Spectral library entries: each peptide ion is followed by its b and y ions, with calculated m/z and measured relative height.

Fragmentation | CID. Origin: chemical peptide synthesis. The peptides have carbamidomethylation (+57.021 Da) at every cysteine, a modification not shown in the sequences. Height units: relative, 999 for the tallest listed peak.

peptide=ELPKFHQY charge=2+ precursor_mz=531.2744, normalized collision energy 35
182.081[30] (y1)
243.134[70] (b2)
310.140[80] (y2)
376.708[40] (b6²⁺)
410.211[999] (y6²⁺)
440.737[340] (b7²⁺)
447.199[40] (y3)
466.753[130] (y7²⁺)
594.267[70] (y4)
722.362[30] (y5)
752.409[140] (b6)
819.415[440] (y6)
880.468[20] (b7)
932.499[10] (y7)

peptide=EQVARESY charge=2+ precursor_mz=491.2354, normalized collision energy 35
182.081[723] (y1)
258.108[118] (b2)
269.113[381] (y2)
357.177[79] (b3)
362.685[184] (y6²⁺)
398.156[105] (y3)
400.698[210] (b7²⁺)
426.714[79] (y7²⁺)
428.214[26] (b4)
554.257[855] (y4)
584.315[26] (b5)
625.294[999] (y5)
713.358[66] (b6)
724.362[460] (y6)
800.390[118] (b7)

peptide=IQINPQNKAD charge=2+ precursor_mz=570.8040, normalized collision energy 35
242.150[566] (b2)
288.143[33] (y5²⁺)
333.177[67] (y3)
355.234[266] (b3)
447.220[333] (y4)
450.233[33] (y8²⁺)
468.767[166] (b8²⁺)
469.277[400] (b4)
504.285[999] (b9²⁺)
514.262[166] (y9²⁺)
672.331[766] (y6)
694.388[100] (b6)
786.374[699] (y7)
808.431[133] (b7)
899.458[932] (y8)
936.526[67] (b8)

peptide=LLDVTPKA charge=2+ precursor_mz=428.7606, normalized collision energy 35
227.175[330] (b2)
315.203[100] (y3)
342.202[120] (b3)
372.219[60] (y7²⁺)
384.237[30] (b7²⁺)
416.250[120] (y4)
441.271[30] (b4)
515.319[90] (y5)
542.318[40] (b5)
630.346[999] (y6)
743.430[60] (y7)

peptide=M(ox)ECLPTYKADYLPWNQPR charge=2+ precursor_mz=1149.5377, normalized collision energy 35
437.116[61] (b3)
550.200[30] (b4)
797.405[999] (y6)
874.941[272] (y14²⁺)
892.905[61] (b14²⁺)
910.489[182] (y7)
911.364[151] (b7)
931.483[91] (y15²⁺)
1011.499[121] (y16²⁺)
1073.553[424] (y8)
1076.020[61] (y17²⁺)
1110.496[61] (b9)
1188.580[182] (y9)
1225.523[242] (b10)
1259.617[303] (y10)
1387.712[242] (y11)
1388.586[182] (b11)
1501.670[242] (b12)
1550.775[91] (y12)
1651.823[30] (y13)
1748.875[394] (y14)

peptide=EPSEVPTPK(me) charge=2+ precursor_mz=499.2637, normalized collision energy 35
258.181[90] (y2)
359.229[30] (y3)
386.216[130] (y7²⁺)
456.282[999] (y4)
555.350[270] (y5)
684.393[10] (y6)
771.425[40] (y7)

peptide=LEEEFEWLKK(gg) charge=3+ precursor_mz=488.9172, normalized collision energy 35
195.129[10] (y2²⁺)
243.134[470] (b2)
251.671[20] (y3²⁺)
261.156[150] (y1)
344.711[220] (y4²⁺)
372.177[90] (b3)
389.251[340] (y2)
409.232[40] (y5²⁺)
501.219[110] (b4)
502.335[330] (y3)
547.287[120] (y7²⁺)
602.798[440] (b9²⁺)
611.809[839] (y8²⁺)
648.288[140] (b5)
676.330[999] (y9²⁺)
688.414[330] (y4)
777.330[180] (b6)
817.457[70] (y5)
963.409[50] (b7)
964.525[70] (y6)
1076.494[10] (b8)

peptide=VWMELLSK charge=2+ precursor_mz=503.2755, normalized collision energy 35
234.145[30] (y2)
286.155[410] (b2)
347.229[20] (y3)
417.195[30] (b3)
453.741[60] (y7²⁺)
460.313[30] (y4)
546.238[10] (b4)
589.356[110] (y5)
659.322[10] (b5)
720.396[999] (y6)
772.406[40] (b6)
906.475[70] (y7)